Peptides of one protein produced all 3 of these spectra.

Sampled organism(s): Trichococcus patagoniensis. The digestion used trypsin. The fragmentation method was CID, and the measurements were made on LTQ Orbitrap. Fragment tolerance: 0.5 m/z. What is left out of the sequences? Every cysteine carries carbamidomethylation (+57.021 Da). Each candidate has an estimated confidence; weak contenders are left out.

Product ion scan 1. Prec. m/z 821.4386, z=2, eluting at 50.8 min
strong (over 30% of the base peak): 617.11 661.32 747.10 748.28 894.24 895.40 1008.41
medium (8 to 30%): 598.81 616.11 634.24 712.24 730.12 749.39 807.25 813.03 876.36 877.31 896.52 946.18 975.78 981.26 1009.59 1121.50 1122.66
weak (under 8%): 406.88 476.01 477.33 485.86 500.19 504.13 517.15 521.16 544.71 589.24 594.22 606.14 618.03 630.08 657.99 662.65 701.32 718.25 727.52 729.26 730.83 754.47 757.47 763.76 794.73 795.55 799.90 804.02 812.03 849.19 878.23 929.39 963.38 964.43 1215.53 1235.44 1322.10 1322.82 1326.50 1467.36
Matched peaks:
406.88 b4
504.13 b5-NH3
521.16 b5
606.14 a6
616.11 b6-H2O
617.11 b6-NH3
618.03 b6-NH3 13C
634.24 b6
661.32 y5
729.26 b7-H2O
730.12 b7-NH3 or y6-H2O
747.10 b7
748.28 y6
749.39 y6 13C
876.36 b8-H2O
894.24 b8
895.40 y7
896.52 y7 13C
963.38 b9-H2O
964.43 b9-NH3
981.26 b9
1008.41 y8
1009.59 y8 13C
1121.50 y9
1122.66 y9 13C
1235.44 y10
1326.50 a12
Best candidate: YGVSNIIFSPEFLR
Est. probability: 0.99
Competing matches: none close

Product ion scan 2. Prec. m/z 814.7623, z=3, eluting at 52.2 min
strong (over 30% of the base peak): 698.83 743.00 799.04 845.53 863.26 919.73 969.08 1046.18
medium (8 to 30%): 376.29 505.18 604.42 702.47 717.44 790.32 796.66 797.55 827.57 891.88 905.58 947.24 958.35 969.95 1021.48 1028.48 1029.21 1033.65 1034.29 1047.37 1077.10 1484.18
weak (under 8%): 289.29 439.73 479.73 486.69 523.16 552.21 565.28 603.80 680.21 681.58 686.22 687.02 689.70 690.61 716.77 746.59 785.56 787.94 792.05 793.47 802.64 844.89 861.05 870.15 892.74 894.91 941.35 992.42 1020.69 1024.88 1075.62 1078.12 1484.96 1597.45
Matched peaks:
289.29 y2
376.29 y3
479.73 y9²⁺
505.18 y4
604.42 y5
698.83 y13²⁺
717.44 y6
743.00 b13²⁺
790.32 b14-H2O²⁺
799.04 b14²⁺
827.57 y8-H2O or b15²⁺
845.53 y8
863.26 b16²⁺
919.73 b17²⁺
947.24 b8
958.35 y9
969.08 b18²⁺
1028.48 b9-H2O
1034.29 b19²⁺
Best candidate: QLLANYEDVPNNLIGAIVESNR
Est. probability: 0.99
Competing matches: none close

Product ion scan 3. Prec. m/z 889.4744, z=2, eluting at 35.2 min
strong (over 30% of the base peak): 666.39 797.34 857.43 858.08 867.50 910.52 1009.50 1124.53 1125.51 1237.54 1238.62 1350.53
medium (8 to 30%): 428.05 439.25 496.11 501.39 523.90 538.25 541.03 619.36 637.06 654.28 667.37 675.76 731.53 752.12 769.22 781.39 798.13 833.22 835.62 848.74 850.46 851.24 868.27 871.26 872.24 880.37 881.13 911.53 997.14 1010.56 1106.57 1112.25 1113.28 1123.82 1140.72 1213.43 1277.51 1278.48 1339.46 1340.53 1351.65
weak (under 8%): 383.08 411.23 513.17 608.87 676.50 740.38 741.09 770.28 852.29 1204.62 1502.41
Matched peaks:
411.23 b4-NH3
428.05 b4
439.25 y3
513.17 a5
538.25 y4
541.03 b5
619.36 y10²⁺
654.28 b6
666.39 y5
667.37 y5 13C
675.76 y11²⁺
740.38 y12²⁺
769.22 b7
770.28 b7 13C
781.39 y6
797.34 y13²⁺
833.22 y14²⁺
850.46 b8-H2O
880.37 prec-H2O²⁺
910.52 y7
911.53 y7 13C
1009.50 y8
1010.56 y8 13C
1106.57 y9-H2O
1124.53 y9
1125.51 y9 13C
1237.54 y10
1238.62 y10 13C
1350.53 y11
1351.65 y11 13C
Best candidate: LANELLDVEDKVYTR
Est. probability: 0.99
Competing matches: none close

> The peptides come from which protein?
UDP-glucose 6-dehydrogenase (C8U37_10235, A0A2T5IQ34).

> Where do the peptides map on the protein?
YGVSNIIFSPEFLR (132-145), QLLANYEDVPNNLIGAIVESNR (261-282), LANELLDVEDKVYTR (369-383).

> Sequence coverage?
Sequence coverage is 13% (51 of 389 residues).